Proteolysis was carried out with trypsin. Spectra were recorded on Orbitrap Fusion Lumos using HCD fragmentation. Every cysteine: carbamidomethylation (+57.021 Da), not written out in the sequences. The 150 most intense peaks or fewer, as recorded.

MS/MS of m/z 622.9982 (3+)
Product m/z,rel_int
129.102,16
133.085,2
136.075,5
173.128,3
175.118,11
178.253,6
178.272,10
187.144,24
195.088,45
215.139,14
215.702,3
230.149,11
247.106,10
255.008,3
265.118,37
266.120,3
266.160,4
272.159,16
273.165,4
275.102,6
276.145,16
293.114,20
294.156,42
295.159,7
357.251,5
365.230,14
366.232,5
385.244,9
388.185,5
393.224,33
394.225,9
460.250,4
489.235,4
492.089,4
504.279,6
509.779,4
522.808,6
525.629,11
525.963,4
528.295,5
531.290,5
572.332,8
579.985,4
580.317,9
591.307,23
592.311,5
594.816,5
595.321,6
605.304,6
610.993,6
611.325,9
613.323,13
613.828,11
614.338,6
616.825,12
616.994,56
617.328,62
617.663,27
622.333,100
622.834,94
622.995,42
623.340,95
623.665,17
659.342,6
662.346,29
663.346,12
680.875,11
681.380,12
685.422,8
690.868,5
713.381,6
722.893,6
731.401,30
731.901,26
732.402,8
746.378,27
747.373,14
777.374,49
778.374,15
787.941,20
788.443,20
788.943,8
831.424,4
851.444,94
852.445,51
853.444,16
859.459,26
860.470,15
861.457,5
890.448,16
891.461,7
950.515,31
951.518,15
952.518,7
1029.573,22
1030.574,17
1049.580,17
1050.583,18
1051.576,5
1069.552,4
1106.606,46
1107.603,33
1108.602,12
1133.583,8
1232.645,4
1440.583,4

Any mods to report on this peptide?
No modification to report.

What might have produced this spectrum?
  EYLTKVDKLDASESLR - 99%

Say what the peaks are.
617.33 prec-H2O 3+ 13C; 616.99 prec-H2O 3+; 777.37 y_7; 623.00 prec 3+; 265.12 a_2; 731.40 y_13 2+; 662.35 y_6; 617.66 prec-H2O 3+ 13C2; 731.90 y_13 2+ 13C; 591.31 y_5; 293.11 b_2; 788.44 y_14 2+ 13C; 787.94 y_14 2+; 890.45 y_8; 778.37 y_7 13C; 663.35 y_6 13C; 616.83 y_11 2+; 681.38 y_12 2+ 13C; 680.88 y_12 2+; 175.12 y_1; 525.63 y_14 3+; 788.94 y_14 2+ 13C2; 732.40 y_13 2+ 13C2; 1133.58 y_10; 504.28 y_4; 722.89 y_13-NH3 2+; 275.10 b_2-H2O; 595.32 b_10-NH3 2+ 13C; 592.31 y_5 13C; 388.19 b_3-H2O; 136.08 imm. Y; 594.82 b_10-NH3 2+; 489.24 b_4-H2O; 831.42 b_7-H2O; 509.78 y_9 2+; 1232.65 y_11; 525.96 y_14 3+ 13C; 579.99 y_15 3+; 266.12 a_2 13C
Looks chimeric with: HGVVPLATYMR, 2+, precursor 622.33. Ions: 195.09 b_2; 294.16 b_3; 393.22 b_4; 851.44 y_7; 950.52 y_8; 1049.58 y_9; 1069.55 b_10; 1106.61 y_10